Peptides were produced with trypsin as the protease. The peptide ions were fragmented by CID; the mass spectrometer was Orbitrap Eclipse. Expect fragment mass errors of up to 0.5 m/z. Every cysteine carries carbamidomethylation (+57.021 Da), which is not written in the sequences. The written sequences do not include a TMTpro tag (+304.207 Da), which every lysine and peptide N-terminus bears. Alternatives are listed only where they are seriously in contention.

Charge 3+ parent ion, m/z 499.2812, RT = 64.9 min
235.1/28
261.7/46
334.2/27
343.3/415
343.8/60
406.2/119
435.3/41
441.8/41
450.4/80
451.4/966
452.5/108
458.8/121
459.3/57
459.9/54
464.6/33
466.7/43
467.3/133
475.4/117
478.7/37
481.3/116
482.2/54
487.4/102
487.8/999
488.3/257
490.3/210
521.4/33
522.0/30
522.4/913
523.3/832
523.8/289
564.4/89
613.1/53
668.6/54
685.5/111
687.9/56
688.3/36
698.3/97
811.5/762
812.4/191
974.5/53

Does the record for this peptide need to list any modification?
No modification to report.

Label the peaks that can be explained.
261.7 = y2++; 343.3 = y3++; 406.2 = b4++; 451.4 = y1+; 452.5 = y1+ isotope; 478.7 = b5-H2O++; 487.8 = b5++; 522.4 = y2+; 685.5 = y3+; 698.3 = b3+; 811.5 = b4+; 812.4 = b4+ isotope; 974.5 = b5+

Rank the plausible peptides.
YDDLYAK
Reliability: 99%

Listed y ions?
y1, y2 and y3.

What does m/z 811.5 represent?
m/z 811.5 is identified as b4+, representing the first 4 residues (YDDL), charge 1+.

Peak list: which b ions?
b3, b4 and b5.

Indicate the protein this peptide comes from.
Oligopeptide ABC transporter, periplasmic oligopeptide-binding protein OppA (KY5_5861c, A0A291QGP2), residues 506 to 512.